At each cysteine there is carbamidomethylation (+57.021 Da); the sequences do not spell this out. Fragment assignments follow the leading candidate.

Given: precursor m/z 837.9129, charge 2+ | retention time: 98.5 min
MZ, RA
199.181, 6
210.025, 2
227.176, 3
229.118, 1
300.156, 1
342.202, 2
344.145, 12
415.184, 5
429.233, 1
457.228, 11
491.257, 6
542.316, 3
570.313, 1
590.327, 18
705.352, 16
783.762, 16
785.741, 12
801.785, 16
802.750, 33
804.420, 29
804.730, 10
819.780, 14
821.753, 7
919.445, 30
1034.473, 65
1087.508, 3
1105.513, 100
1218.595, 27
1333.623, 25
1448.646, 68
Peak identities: y4 491.257, y5 590.327, y6 705.352, y7 804.420, y8 919.445, y9 1034.473, y10 1105.513, y11 1218.595, y12 1333.623, y13 1448.646, b2 227.176, b3 342.202, b4 457.228, b5 570.313, y10-H2O 1087.508, a2 199.181, a4 429.233, a5 542.316, internal LD 229.118, internal DLA 300.156, internal LDD 344.145, internal DDLA 415.184
Call: LLDDLADDVDVTQSR [very high, 99%]
Calculated monoisotopic mass: 1673.8108 Da
Mass error: +0.3 ppm
Intensity explained: 80%
Backbone bonds with an ion: 10 of 14
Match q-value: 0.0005
Protein match: Uncharacterized protein (CHLRE_17g709350v5, A8IR64)
Protein positions: 184-198
Order taken from the database: T12-R15

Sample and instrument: The origin of the sample is Chlamydomonas reinhardtii. Sample details: material: isolated lipid droplets; treatment: nitrogen starvation; genotype: abhd1-2 knockout. Proteolysis was carried out with trypsin. Which instrument? Q Exactive HF.